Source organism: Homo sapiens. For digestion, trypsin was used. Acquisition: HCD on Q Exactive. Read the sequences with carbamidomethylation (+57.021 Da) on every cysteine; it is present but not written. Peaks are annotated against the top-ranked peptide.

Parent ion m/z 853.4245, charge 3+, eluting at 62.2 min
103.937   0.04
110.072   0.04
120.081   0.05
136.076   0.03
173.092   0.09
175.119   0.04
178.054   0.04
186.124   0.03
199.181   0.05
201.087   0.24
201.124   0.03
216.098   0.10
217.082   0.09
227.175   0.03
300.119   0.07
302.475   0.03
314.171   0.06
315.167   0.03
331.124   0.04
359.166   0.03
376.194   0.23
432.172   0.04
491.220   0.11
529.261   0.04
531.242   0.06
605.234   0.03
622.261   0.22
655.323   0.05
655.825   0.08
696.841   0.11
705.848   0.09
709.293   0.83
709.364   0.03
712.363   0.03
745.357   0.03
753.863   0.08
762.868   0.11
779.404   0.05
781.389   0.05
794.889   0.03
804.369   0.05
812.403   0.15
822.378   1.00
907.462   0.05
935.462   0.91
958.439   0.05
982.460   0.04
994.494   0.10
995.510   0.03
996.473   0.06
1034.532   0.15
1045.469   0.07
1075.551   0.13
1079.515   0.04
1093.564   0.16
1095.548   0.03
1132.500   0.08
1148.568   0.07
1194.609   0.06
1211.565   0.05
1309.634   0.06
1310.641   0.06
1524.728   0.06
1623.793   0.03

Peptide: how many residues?
The peptide has 23 residues.

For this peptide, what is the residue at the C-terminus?
Arginine, i.e. R.

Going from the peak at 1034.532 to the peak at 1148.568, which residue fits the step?
The spacing comes out at 114.036. That corresponds to asparagine (N), residue mass 114.043.

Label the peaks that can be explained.
175.119 is y1; 376.194 is y3; 491.220 is y4; 622.261 is y5; 709.293 is y6; 822.378 is y7; 935.462 is y8; 1034.532 is y9; 1148.568 is y10; 201.087 is b2; 314.171 is b3; 529.261 is b5; 779.404 is b7; 907.462 is b8; 994.494 is b9; 1093.564 is b10; 1194.609 is b11; 1309.634 is b12; 655.323 is b12^2+; 705.848 is b13^2+; 1524.728 is b14; 762.868 is b14^2+; 1623.793 is b15; 812.403 is b15^2+; 359.166 is y3-NH3; 605.234 is y5-NH3; 804.369 is y7-H2O; 1075.551 is b10-H2O; 696.841 is b13-H2O^2+; 753.863 is b14-H2O^2+; 173.092 is a2; 199.181 is int(IL-CO); 201.124 is int(IS); 216.098 is int(SQ); 217.082 is int(TD); 227.175 is int(IL); 315.167 is int(QSV); 331.124 is int(DTN); 432.172 is int(TDTN); 110.072 is imm(H); 655.825 is b12^2+ M+1; 1310.641 is b12 M+1

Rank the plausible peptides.
AEISQIHQSVTDTNVILSMDNSR (confidence 99%)

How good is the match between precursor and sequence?
From the calculated m/z, 853.4220, an error of +2.9 ppm follows.

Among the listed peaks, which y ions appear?
y1, y3, y4, y5, y6, y7, y8, y9 and y10.

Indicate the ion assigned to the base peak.
The identity of the m/z 822.378 peak is y7: the last 7 residues (LSMDNSR), charge 1+.

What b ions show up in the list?
b2, b3, b5, b7, b8, b9, b10, b11, b12, b13, b14 and b15.